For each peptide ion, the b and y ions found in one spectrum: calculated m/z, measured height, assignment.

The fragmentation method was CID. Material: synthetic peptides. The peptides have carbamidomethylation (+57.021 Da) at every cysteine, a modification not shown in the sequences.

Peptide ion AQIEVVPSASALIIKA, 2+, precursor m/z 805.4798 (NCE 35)
313.187 20 b3; 331.234 40 y3; 442.230 60 b4;
444.318 50 y4; 541.298 140 b5; 557.402 20 y5;
584.869 10 y12 2+; 628.439 30 y6; 640.366 440 b6;
649.390 20 y13 2+; 705.932 130 y14 2+; 715.471 110 y7;
737.419 80 b7; 760.956 300 b15 2+; 769.961 170 y15 2+;
786.508 90 y8; 824.451 20 b8; 873.540 90 y9;
895.488 100 b9; 970.593 999 y10; 982.520 30 b10;
1053.557 10 b11; 1069.662 380 y11; 1166.642 80 b12;
1168.730 90 y12; 1279.726 70 b13; 1297.773 120 y13;
1392.810 90 b14; 1410.857 50 y14

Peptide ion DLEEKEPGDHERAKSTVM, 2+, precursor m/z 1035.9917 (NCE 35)
358.161 20 b3; 487.203 80 b4; 565.301 20 y5;
615.298 50 b5; 636.339 20 y6; 664.325 50 y12 2+;
718.326 30 b12 2+; 728.846 20 y13 2+; 744.341 430 b6;
753.845 10 b13 2+; 792.440 210 y7; 817.892 260 b14 2+;
841.394 10 b7; 857.415 110 y15 2+; 861.408 40 b15 2+;
898.415 50 b8; 911.932 90 b16 2+; 921.482 90 y8;
961.466 749 b17 2+; 978.478 470 y17 2+; 1013.442 300 b9;
1058.541 759 y9; 1150.501 50 b10; 1173.568 40 y10;
1230.590 40 y11; 1279.544 70 b11; 1327.642 999 y12;
1435.645 30 b12; 1456.685 160 y13; 1506.682 20 b13;
1584.780 20 y14

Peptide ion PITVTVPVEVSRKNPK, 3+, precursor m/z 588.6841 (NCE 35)
211.144 30 b2; 312.192 20 b3; 512.308 30 b5;
577.338 200 y10 2+; 626.872 30 y11 2+; 677.396 110 y12 2+;
726.930 140 y13 2+; 777.454 999 y14 2+; 833.996 30 y15 2+;
1153.669 10 y10

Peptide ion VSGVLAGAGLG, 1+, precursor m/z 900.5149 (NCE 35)
445.241 40 y6; 527.319 60 b6; 558.325 50 y7;
584.340 40 b7; 655.377 200 b8; 712.399 180 b9;
714.414 20 y9; 825.483 999 b10

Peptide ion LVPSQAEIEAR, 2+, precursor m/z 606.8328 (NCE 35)
213.160 20 b2; 500.757 999 y9 2+; 688.362 20 y6;
1000.506 120 y9

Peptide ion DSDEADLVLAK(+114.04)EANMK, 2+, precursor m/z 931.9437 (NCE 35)
278.153 20 y2; 318.093 10 b3; 392.196 100 y3;
447.136 40 b4; 463.233 90 y4; 509.771 50 y8 2+;
518.173 60 b5; 559.305 30 y9 2+; 592.276 200 y5;
615.847 40 y10 2+; 633.200 110 b6; 636.309 30 b11 2+;
673.361 40 y11 2+; 708.879 80 y12 2+; 736.349 30 b13 2+;
746.284 200 b7; 773.401 110 y13 2+; 793.371 30 b14 2+;
830.914 90 y14 2+; 834.414 500 y6; 845.352 350 b8;
858.891 150 b15 2+; 874.430 440 y15 2+; 905.451 809 y7;
958.436 160 b9; 1018.535 999 y8; 1029.474 210 b10;
1117.603 360 y9; 1230.688 190 y10; 1271.611 60 b11;
1345.714 150 y11; 1400.654 20 b12; 1416.751 40 y12;
1471.691 60 b13; 1585.734 40 b14; 1716.775 50 b15

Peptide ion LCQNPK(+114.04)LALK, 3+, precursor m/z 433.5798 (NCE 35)
130.602 30 y2 2+; 147.113 90 y1; 260.197 150 y2;
274.122 150 b2; 331.234 210 y3; 392.258 999 y6 2+;
402.181 70 b3; 444.318 470 y4; 449.279 90 y7 2+;
484.753 40 b7 2+; 513.309 130 y8 2+; 516.224 370 b4;
520.271 90 b8 2+; 576.813 140 b9 2+; 593.324 519 y9 2+;
613.276 60 b5; 686.456 30 y5; 783.509 30 y6;
855.414 10 b6

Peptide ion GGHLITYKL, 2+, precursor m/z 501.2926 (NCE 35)
252.109 90 b3; 260.197 70 y2; 365.193 110 b4;
371.698 10 b7 2+; 423.260 50 y3; 435.745 110 b8 2+;
444.271 390 y7 2+; 472.782 999 y8 2+; 478.277 190 b5;
524.308 100 y4; 579.325 70 b6; 637.392 170 y5;
742.388 220 b7; 750.476 100 y6; 870.483 30 b8

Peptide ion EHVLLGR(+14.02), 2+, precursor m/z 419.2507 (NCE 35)
189.135 50 y1; 246.156 729 y2; 267.109 400 b2;
286.200 20 y5 2+; 354.729 210 y6 2+; 359.240 490 y3;
366.177 360 b3; 472.324 849 y4; 479.261 70 b4;
571.393 999 y5; 592.345 120 b5